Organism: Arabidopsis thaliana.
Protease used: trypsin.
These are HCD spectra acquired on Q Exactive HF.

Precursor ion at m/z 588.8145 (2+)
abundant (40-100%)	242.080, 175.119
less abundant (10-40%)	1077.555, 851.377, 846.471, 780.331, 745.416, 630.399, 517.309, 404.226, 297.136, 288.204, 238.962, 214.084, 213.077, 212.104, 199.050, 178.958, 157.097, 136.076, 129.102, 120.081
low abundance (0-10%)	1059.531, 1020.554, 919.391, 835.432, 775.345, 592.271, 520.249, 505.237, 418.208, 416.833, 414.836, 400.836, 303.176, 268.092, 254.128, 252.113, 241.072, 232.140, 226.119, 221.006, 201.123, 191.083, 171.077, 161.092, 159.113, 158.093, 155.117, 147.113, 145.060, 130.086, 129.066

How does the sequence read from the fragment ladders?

With a charge of 2+, the precursor at m/z 588.8145 amounts to 1175.614 Da as a neutral molecule.

y ions read from the C-terminal end; the starting point is water plus a proton (19.018):
y1 175.119: +156.101 = R
y2 303.176: +128.057 = Q
y3 404.226: +101.050 = T
y4 517.309: +113.083 = L/I
y5 630.399: +113.090 = L/I
y6 745.416: +115.017 = D
y7 846.471: +101.055 = T
y? 1077.555: +231.084 = a gap consistent with A + C(+57.02)
From the last y ion up to MH+: 99.07 = V

Together the steps give V<231.084>TDLLTQR, with each open stretch written as its mass. I and L are not distinguished.

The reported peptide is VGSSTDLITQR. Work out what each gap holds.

Gap 231.084 -> GSS (231.086)
Peptide mass: 1175.615 Da (calculated).

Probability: 99%
Fragment matches: 175.12: y_1; 630.40: y_5; 745.42: y_6; 517.31: y_4; 1077.56: y_10; 129.10: a_2; 846.47: y_7; 404.23: y_3; 157.10: b_2; 158.09: y_1-NH3; 1059.53: y_10-H2O; 226.12: b_3-H2O; 303.18: y_2